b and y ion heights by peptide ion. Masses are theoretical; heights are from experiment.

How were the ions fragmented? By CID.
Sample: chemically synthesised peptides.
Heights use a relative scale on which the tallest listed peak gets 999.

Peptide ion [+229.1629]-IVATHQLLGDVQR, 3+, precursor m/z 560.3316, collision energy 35
1. 175.12 60 y1
2. 259.14 40 y4^2
3. 287.65 20 y5^2
4. 303.18 10 y2
5. 343.25 20 b1
6. 344.19 20 y6^2
7. 376.24 160 b5^2
8. 402.25 190 y3
9. 440.27 999 b6^2
10. 442.32 20 b2
11. 464.76 10 y8^2
12. 496.81 509 b7^2
13. 513.36 40 b3
14. 517.27 90 y4
15. 533.29 70 y9^2
16. 553.35 130 b8^2
17. 574.29 390 y5
18. 581.86 40 b9^2
19. 583.82 10 y10^2
20. 614.41 170 b4
21. 619.34 20 y11^2
22. 639.37 210 b10^2
23. 668.87 20 y12^2
24. 687.38 430 y6
25. 688.91 210 b11^2
26. 751.47 160 b5
27. 752.94 90 b12^2
28. 800.46 350 y7
29. 928.52 100 y8

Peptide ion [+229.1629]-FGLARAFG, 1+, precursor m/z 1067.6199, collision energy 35
1. 377.24 218 b1
2. 434.26 321 b2
3. 450.25 69 y4
4. 521.28 80 y5
5. 547.34 678 b3
6. 618.38 632 b4
7. 634.37 46 y6
8. 691.39 195 y7
9. 774.48 999 b5
10. 845.52 299 b6
11. 992.59 574 b7

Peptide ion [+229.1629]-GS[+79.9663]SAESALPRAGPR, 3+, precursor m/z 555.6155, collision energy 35
1. 175.12 40 y1
2. 272.17 20 y2
3. 287.19 30 b1
4. 327.20 90 y6^2
5. 329.19 20 y3
6. 383.74 80 y7^2
7. 400.23 40 y4
8. 419.26 40 y8^2
9. 454.19 80 b2
10. 462.77 999 y9^2
11. 527.29 110 y10^2
12. 541.22 60 b3
13. 562.81 20 y11^2
14. 606.33 599 y12^2
15. 612.26 50 b4
16. 633.31 30 b10^2
17. 653.38 60 y6
18. 668.83 40 b11^2
19. 689.83 30 y13^2
20. 697.34 100 b12^2
21. 741.30 160 b5
22. 745.86 50 b13^2
23. 766.47 10 y7
24. 899.37 20 b7
25. 1012.45 20 b8

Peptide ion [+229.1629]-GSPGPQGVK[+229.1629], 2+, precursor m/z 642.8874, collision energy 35
1. 287.19 120 b1
2. 374.22 380 b2
3. 376.28 440 y1
4. 379.24 70 y5^2
5. 407.75 70 y6^2
6. 456.28 200 y7^2
7. 471.28 120 b3
8. 475.34 80 y2
9. 499.80 70 y8^2
10. 528.30 160 b4
11. 532.37 240 y3
12. 625.35 999 b5
13. 660.42 60 y4
14. 753.41 110 b6
15. 757.48 170 y5
16. 810.43 90 b7
17. 814.50 110 y6
18. 909.50 180 b8
19. 911.55 739 y7
20. 998.58 80 y8

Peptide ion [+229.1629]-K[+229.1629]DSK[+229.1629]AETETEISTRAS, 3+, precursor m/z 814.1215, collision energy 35
1. 351.73 88 b2^2
2. 434.24 18 y4
3. 521.27 53 y5
4. 547.77 18 y10^2
5. 573.88 88 b4^2
6. 587.43 123 b1
7. 609.39 123 b5^2
8. 612.29 35 y11^2
9. 634.35 228 y6
10. 647.81 35 y12^2
11. 673.92 263 b6^2
12. 702.46 596 b2
13. 724.44 105 b7^2
14. 763.39 70 y7
15. 789.49 245 b3
16. 826.44 70 y13^2
17. 839.48 70 b9^2
18. 864.44 158 y8
19. 869.95 999 y14^2
20. 904.01 491 b10^2
21. 927.47 105 y15^2
22. 960.55 175 b11^2
23. 993.48 53 y9
24. 1004.06 88 b12^2
25. 1054.59 53 b13^2
26. 1094.53 158 y10
27. 1132.64 140 b14^2
28. 1146.74 18 b4
29. 1223.57 53 y11
30. 1294.61 53 y12
31. 1651.87 18 y13
32. 1738.90 35 y14

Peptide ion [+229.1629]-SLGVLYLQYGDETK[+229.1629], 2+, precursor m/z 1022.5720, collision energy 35
1. 317.20 95 b1
2. 376.28 274 y1
3. 430.29 178 b2
4. 477.32 274 y2
5. 487.31 500 b3
6. 586.38 987 b4
7. 606.37 773 y3
8. 673.35 24 y9^2
9. 699.46 999 b5
10. 721.39 119 y4
11. 729.89 83 y10^2
12. 778.41 654 y5
13. 779.42 166 y11^2
14. 807.93 12 y12^2
15. 862.52 975 b6
16. 864.47 48 y13^2
17. 941.48 856 y6
18. 975.61 714 b7
19. 1069.54 357 y7
20. 1103.67 630 b8
21. 1182.62 916 y8
22. 1266.73 285 b9
23. 1323.75 107 b10
24. 1345.68 892 y9
25. 1438.78 583 b11
26. 1458.77 701 y10
27. 1557.84 83 y11
28. 1567.82 178 b12
29. 1614.86 262 y12
30. 1668.87 131 b13
31. 1727.94 83 y13

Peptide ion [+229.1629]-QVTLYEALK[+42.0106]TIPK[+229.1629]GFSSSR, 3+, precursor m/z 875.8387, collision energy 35
1. 349.18 10 y3
2. 358.23 160 b1
3. 436.22 30 y4
4. 457.30 140 b2
5. 499.29 20 y7^2
6. 547.81 240 y8^2
7. 558.34 150 b3
8. 583.28 40 y5
9. 604.35 150 y9^2
10. 640.30 140 y6
11. 654.88 150 y10^2
12. 659.38 90 b9^2
13. 671.43 270 b4
14. 709.91 210 b10^2
15. 739.93 100 y11^2
16. 766.45 110 b11^2
17. 796.47 270 y12^2
18. 814.98 100 b12^2
19. 831.99 360 y13^2
20. 834.49 350 b5
21. 896.51 60 y14^2
22. 963.53 310 b6
23. 978.04 230 y15^2
24. 993.61 130 b13^2
25. 997.56 70 y7
26. 1022.12 70 b14^2
27. 1034.57 529 b7
28. 1085.11 410 y17^2
29. 1094.62 999 y8
30. 1095.65 450 b15^2
31. 1134.64 300 y18^2
32. 1139.17 90 b16^2
33. 1147.66 290 b8
34. 1182.68 70 b17^2
35. 1207.70 220 y9
36. 1226.20 240 b18^2
37. 1308.75 220 y10
38. 1317.76 60 b9
39. 1418.81 70 b10
40. 1478.85 70 y11
41. 1531.89 10 b11
42. 1591.94 50 y12

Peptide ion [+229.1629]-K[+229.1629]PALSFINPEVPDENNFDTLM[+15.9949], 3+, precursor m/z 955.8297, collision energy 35
1. 478.32 10 b5^2
2. 551.85 20 b6^2
3. 587.43 20 b1
4. 608.40 60 b7^2
5. 665.42 220 b8^2
6. 778.47 140 b10^2
7. 828.00 999 b11^2
8. 868.60 20 b4
9. 876.53 10 b12^2
10. 998.56 20 b14^2
11. 999.41 20 y8
12. 1055.58 10 b15^2
13. 1112.60 10 b16^2
14. 1186.14 30 b17^2
15. 1211.49 220 y10
16. 1215.79 20 b7
17. 1294.18 60 b19^2
18. 1310.56 10 y11
19. 1536.65 10 y13

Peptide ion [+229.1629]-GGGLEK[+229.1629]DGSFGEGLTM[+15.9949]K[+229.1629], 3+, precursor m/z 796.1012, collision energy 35
1. 376.28 59 y1
2. 558.33 999 b7^2
3. 630.35 59 b9^2
4. 643.36 59 b5
5. 703.89 118 b10^2
6. 732.40 59 b11^2
7. 825.43 118 b13^2
8. 872.47 59 y12^2
9. 881.97 176 b14^2
10. 932.50 59 b15^2
11. 1115.65 235 b7
12. 1271.65 118 y10

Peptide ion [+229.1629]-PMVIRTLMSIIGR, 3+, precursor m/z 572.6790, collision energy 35
1. 175.12 300 y1
2. 229.66 200 y4^2
3. 413.76 300 b5^2
4. 445.76 100 y8^2
5. 458.26 300 b2
6. 520.83 200 b7^2
7. 523.81 100 y9^2
8. 545.34 699 y5
9. 557.33 999 b3
10. 629.89 500 y11^2
11. 670.42 200 b4
12. 676.38 300 y6
13. 686.41 500 b10^2
14. 695.41 200 y12^2
15. 742.95 500 b11^2
16. 771.46 699 b12^2
17. 789.47 200 y7
18. 890.51 300 y8

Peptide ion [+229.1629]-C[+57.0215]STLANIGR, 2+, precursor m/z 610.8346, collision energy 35
1. 175.12 80 y1
2. 230.14 300 y4^2
3. 232.14 80 y2
4. 322.20 20 y6^2
5. 345.22 120 y3
6. 372.72 20 y7^2
7. 390.20 450 b1
8. 416.24 20 y8^2
9. 459.27 160 y4
10. 477.23 220 b2
11. 530.30 290 y5
12. 578.28 739 b3
13. 643.39 210 y6
14. 691.36 639 b4
15. 744.44 320 y7
16. 762.40 589 b5
17. 831.47 849 y8
18. 876.44 999 b6
19. 989.53 360 b7
20. 1046.55 559 b8

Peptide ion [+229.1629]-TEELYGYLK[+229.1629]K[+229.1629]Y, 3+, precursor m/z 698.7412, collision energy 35
1. 331.22 158 b1
2. 448.80 210 y3^2
3. 460.26 421 b2
4. 505.34 263 y4^2
5. 539.34 421 y2
6. 586.88 263 y5^2
7. 589.30 684 b3
8. 615.39 789 y6^2
9. 702.39 210 b4
10. 753.46 999 y8^2
11. 778.44 631 b9^2
12. 817.98 841 y9^2
13. 865.45 368 b5
14. 882.50 421 y10^2
15. 896.60 263 y3
16. 922.47 315 b6
17. 1009.68 158 y4
18. 1085.54 263 b7
19. 1198.62 105 b8
20. 1229.77 158 y6